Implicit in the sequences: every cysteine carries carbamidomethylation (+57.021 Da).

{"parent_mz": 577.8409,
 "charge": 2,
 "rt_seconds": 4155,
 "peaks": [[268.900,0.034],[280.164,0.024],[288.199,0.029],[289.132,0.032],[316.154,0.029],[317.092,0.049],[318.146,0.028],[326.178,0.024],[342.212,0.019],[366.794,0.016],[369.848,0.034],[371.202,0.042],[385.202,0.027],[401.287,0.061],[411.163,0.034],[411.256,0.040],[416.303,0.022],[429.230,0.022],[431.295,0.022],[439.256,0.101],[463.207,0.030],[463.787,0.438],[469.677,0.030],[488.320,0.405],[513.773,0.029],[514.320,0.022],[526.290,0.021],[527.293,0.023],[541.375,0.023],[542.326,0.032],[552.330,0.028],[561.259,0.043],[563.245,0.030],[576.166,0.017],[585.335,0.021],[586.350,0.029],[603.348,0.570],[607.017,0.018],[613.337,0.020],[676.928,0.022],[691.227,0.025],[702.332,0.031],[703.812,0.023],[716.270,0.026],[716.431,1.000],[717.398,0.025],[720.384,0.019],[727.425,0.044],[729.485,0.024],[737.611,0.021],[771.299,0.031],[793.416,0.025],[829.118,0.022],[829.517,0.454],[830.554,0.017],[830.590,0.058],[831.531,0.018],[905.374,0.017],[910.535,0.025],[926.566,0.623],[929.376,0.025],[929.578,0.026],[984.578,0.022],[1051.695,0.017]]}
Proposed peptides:
#1 DLPLIDSLIR, probability 0.99
Modifications: none; Elemental formula: C52H91N13O16; Matched intensity: 72%; Backbone bonds with an ion: 7 of 9; Protein match: Protein SAAL1 (SAAL1, Q96ER3); Protein positions: 349-358; Taxon: Homo sapiens; Observed mass: 1153.667 Da; Specificity: one end was not made by the enzyme
Matched peaks: 288.199 -> y2, 401.287 -> y3, 488.320 -> y4, 603.348 -> y5, 716.431 -> y6, 829.517 -> y7, 926.566 -> y8, 463.787 -> y8 2+, 439.256 -> b4, 585.335 -> y5-H2O, 526.290 -> internal PLIDS

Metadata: Species: Homo sapiens. Recorded for this sample: strain: FreeStyle 293-F; material: cells; treatment: glucagon (1-29); dose: 1 µM; time: 10 min. Proteins were subjected to digestion with trypsin.